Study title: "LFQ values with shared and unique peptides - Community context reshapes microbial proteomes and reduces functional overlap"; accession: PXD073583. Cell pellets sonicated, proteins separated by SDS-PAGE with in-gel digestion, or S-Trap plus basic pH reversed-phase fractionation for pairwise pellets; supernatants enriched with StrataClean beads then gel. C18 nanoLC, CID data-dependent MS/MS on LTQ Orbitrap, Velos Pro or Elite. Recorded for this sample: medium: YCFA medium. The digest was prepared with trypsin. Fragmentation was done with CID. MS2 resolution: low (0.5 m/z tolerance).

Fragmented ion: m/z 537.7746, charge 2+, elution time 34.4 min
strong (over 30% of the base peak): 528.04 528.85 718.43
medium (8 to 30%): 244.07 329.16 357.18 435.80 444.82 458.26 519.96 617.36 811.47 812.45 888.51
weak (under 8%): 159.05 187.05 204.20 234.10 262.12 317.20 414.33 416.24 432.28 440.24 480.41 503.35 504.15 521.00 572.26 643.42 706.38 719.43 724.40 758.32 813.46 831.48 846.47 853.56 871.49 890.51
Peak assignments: y2 204.20, y3 317.20, y4 432.28, y5 503.35, y6 617.36, y7 718.43, y8 831.48, y8^2 416.24, y9 888.51, y9^2 444.82, y10^2 480.41, b3 244.07, b4 357.18, b5 458.26, b6 572.26, b7 643.42, b8 758.32, y4-H2O 414.33, y9-H2O^2 435.80, b5-H2O 440.24, b9-H2O 853.56, a2 159.05, a4 329.16, precursor-H2O^2 528.85, y7 M+1 719.43
Rank 1: DAGLTNADLGK - 99%
Modified residues: none; Molecular formula: C44H75N13O18; Calculated monoisotopic mass: 1073.5353 Da; Bonds covered: 9 of 10